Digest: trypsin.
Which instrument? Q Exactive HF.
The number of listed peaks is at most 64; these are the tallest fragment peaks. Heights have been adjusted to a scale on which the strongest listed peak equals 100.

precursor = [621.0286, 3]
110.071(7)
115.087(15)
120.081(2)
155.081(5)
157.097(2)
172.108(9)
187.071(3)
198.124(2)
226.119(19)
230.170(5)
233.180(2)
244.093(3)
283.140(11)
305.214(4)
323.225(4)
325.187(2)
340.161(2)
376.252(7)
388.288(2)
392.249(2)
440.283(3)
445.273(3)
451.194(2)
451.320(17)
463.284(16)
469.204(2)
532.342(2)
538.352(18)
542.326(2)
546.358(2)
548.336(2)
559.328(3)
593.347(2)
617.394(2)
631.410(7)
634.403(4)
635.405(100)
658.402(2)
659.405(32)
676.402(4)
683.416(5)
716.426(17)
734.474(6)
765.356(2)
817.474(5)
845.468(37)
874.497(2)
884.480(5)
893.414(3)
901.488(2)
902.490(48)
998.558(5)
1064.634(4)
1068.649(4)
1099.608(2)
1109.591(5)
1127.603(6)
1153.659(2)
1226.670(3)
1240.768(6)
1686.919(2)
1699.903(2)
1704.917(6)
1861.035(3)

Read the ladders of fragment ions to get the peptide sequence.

Precursor: m/z 621.0286; charge: 3+; neutral mass: 1860.064 Da.

We read the y series from the C-terminus, starting from water plus a proton (19.018):
y1 451.320: +432.302 = K(+304.21)
y2 538.352: +87.032 = S
y3 635.405: +97.053 = P
y4 734.474: +99.069 = V
Beyond the last y ion, up to the whole peptide (MH+): 1126.60 = an open gap

b ladder as read from the N-terminus, with a proton (1.007) as the base:
b1 376.252: +375.245 = A with the terminal +304.21
b2 463.284: +87.032 = S
b4 659.405: +196.121 = a gap consistent with P + V
b5 716.426: +57.021 = G
b6 845.468: +129.042 = E
b7 902.490: +57.022 = G
b9 1127.603: +225.113 = a gap consistent with P + Q
b10 1226.670: +99.067 = V
Interval from the last b ion to the full peptide (MH+ less H2O): 616.39 = an open gap

The steps fix (tmtpro)-AS[196.121]GEG[225.113]VPSK(tmtpro), where a mass stands for residues that they leave open.

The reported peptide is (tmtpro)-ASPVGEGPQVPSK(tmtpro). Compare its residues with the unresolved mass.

- PV: calculated 196.121, observed 196.121
- PQ: calculated 225.111, observed 225.113
Whole peptide: calculated 1860.060 Da, measured 1860.064.

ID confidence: high
Assigned peaks:
- int(GP), 155.081
- int(VG), 157.097
- int(GE), 187.071
- int(PQ-CO), 198.124
- int(PQ), 226.119
- int(GEG), 244.093
- int(GPQ), 283.140
- intact tag, 305.214
- int(PQV), 325.187
- b1, 376.252
- b2-H2O, 445.273
- y1, 451.320
- b2, 463.284
- a3, 532.342
- y2, 538.352
- b3-H2O, 542.326
- y3-H2O, 617.394
- a4, 631.410
- y3, 635.405
- b4, 659.405
- b5, 716.426
- y4, 734.474
- a6, 817.474
- b6, 845.468
- a7, 874.497
- b7-H2O, 884.480
- b7, 902.490
- a9, 1099.608
- b9-H2O, 1109.591
- b9, 1127.603
- b10, 1226.670